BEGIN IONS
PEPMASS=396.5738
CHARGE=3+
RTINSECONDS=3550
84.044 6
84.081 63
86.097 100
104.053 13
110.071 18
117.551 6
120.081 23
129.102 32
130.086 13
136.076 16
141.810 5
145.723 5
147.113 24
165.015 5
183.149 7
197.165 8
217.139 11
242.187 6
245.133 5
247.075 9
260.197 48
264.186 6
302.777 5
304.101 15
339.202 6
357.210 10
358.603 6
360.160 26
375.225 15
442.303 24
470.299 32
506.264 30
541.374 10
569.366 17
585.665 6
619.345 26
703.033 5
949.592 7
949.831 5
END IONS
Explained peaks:
* 84.08 = imm. K-17
* 86.10 = imm. L/I
* 104.05 = imm. M
* 129.10 = y1-18
* 130.09 = y1-17
* 147.11 = y1
* 217.14 = int. LM-28
* 242.19 = b2
* 245.13 = int. LM
* 247.08 = int. MD
* 260.20 = y2
* 339.20 = b3-18
* 357.21 = b3
* 360.16 = int. LMD
* 375.23 = y3
* 442.30 = a4
* 470.30 = b4
* 506.26 = y4
* 541.37 = a5
* 569.37 = b5
* 619.35 = y5
Plausible peptides:
  KIDLVLMDLK, probability 99%
Molecular formula: C54H98N12O15S
Monoisotopic mass: 1186.6995 Da
Precursor error: +0.0 ppm
Backbone bonds with an ion: 8 of 9
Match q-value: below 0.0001
Precursor neutral mass: 1186.700 Da
Stretches of unproven order: K1-I2

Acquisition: organism=Maribacter sp. MAR_2009_72. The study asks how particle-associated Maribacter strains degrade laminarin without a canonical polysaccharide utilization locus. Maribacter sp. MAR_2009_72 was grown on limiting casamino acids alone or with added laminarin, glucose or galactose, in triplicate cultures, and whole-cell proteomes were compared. The sample: strain: MAR_2009_72 (DSM 29384); material: cells; medium: HaHa_100V with 0.3 g/L casamino acids; treatment: galactose; dose: 2 g/L; time: harvest at OD600 0.25. Digestion protease: trypsin. MS instrument: Q Exactive HF | fragmentation: HCD.